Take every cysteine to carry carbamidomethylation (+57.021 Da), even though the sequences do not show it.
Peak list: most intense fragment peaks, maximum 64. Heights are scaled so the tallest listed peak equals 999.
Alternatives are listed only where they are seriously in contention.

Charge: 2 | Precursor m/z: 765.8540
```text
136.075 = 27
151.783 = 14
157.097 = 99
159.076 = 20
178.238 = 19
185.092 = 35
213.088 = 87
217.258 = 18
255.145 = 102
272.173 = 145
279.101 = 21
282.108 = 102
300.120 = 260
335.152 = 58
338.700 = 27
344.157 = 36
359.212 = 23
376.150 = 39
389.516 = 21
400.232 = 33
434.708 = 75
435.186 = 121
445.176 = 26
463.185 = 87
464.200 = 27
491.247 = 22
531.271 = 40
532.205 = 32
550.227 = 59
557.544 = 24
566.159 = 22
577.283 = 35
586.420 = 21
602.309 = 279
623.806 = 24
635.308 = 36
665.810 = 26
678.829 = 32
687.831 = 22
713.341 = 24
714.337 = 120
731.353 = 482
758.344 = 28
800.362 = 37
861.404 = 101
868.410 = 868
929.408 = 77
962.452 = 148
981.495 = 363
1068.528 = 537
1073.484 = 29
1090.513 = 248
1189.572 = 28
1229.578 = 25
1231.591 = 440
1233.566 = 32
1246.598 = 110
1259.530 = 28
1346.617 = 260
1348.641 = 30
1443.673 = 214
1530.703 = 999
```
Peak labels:
mz,ion
272.17,y2 +PR
400.23,y3 +Q
531.27,y4 +M
602.31,y5 +A
731.35,y6 +E
868.41,y7 +H
434.71,y7++
981.50,y8 +L
491.25,y8++
1068.53,y9 +S
1231.59,y10 +Y
1346.62,y11 +D
1443.67,y12 +P
185.09,b2 +SP
300.12,b3 +D
463.19,b4 +Y
800.36,b7 +SLH
929.41,b8 +E
1259.53,b11 +AMQ
255.15,y2-NH3
713.34,y6-H2O
282.11,b3-H2O
445.18,b4-H2O
532.21,b5-H2O
157.10,a2
435.19,a4
1530.70,precursor
213.09,internal PD
376.15,internal PDY
136.08,immonium Y
Potential peptides:
1. SPDYSLHEAMQPR (high, 99%)
Mods: none | Chemical formula: C65H99N19O22S | Calculated monoisotopic mass: 1529.6933 Da | Precursor mass error: +0.1 ppm | Explained intensity: 80% | Cleavages seen: 11 of 12 | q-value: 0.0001 | Protein match: Uncharacterized protein LOC113494126 isoform X1 (LOC113494126, A0A7E5VIJ3) | Taxon: Trichoplusia ni | Precursor neutral mass: 1529.693 Da | Order not shown by the fragments: P12-R13

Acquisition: Organisms in this study: Spodoptera frugiperda and Trichoplusia ni. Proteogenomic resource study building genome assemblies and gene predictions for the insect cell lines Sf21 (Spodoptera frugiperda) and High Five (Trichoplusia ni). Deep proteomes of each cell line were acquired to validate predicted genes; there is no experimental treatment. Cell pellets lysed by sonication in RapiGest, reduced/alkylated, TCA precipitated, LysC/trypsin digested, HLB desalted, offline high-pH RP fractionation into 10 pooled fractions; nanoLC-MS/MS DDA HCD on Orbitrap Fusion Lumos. Sample details: strain: High Five; material: cells; extract: tryptic peptides, high pH reversed-phase prefractionated; method: MaxQuant Andromeda peak list, HCD FTMS. Proteolytic enzyme: trypsin. Fragment peaks have been charge-reduced to 1+ wherever their charge could be determined.